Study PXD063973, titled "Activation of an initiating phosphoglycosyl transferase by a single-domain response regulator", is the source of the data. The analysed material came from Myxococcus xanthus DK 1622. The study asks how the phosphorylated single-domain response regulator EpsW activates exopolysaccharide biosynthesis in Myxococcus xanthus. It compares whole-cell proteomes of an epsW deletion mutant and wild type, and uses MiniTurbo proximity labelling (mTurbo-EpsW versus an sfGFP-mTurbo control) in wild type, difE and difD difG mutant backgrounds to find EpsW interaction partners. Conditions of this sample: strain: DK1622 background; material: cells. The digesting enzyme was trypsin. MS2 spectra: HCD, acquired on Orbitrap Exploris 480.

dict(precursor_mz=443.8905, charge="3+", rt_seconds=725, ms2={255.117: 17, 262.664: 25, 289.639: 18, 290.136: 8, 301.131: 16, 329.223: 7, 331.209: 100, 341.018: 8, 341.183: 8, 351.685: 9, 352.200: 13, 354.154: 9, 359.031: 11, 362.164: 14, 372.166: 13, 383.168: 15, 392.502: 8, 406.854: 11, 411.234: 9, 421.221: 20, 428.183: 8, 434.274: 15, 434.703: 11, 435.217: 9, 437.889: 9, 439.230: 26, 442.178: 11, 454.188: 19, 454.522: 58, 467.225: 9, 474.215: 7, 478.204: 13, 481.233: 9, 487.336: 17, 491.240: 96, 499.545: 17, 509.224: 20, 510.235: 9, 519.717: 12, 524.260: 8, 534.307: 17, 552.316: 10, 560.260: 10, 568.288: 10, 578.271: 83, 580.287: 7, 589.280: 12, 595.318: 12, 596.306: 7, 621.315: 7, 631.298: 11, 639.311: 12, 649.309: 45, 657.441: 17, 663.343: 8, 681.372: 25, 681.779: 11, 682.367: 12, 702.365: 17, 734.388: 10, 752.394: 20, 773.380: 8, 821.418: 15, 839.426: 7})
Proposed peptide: LTHSIEASC[+57.0215]VGR
Confidence: firm
Elemental formula: C54H92N18O19S; Calculated mass: 1328.6507 Da; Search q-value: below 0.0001; Source protein: Deoxyguanosinetriphosphate triphosphohydrolase (MXAN_5163, Q1D207); Location: 64-75; Taxon: Myxococcus xanthus; Neutral mass: 1328.650 Da
Interpreted peaks:
289.639 → y5++
331.209 → y3
341.183 → b6++
352.200 → b3
411.234 → a4
421.221 → b4-H2O
437.889 → precursor-H2O+++
439.230 → b4
467.225 → int HSIE
474.215 → y4-NH3
491.240 → y4
534.307 → b5-H2O
552.316 → b5
560.260 → y5-H2O
578.271 → y5
631.298 → y6-H2O
649.309 → y6
663.343 → b6-H2O
734.388 → b7-H2O
752.394 → b7
821.418 → b8-H2O
839.426 → b8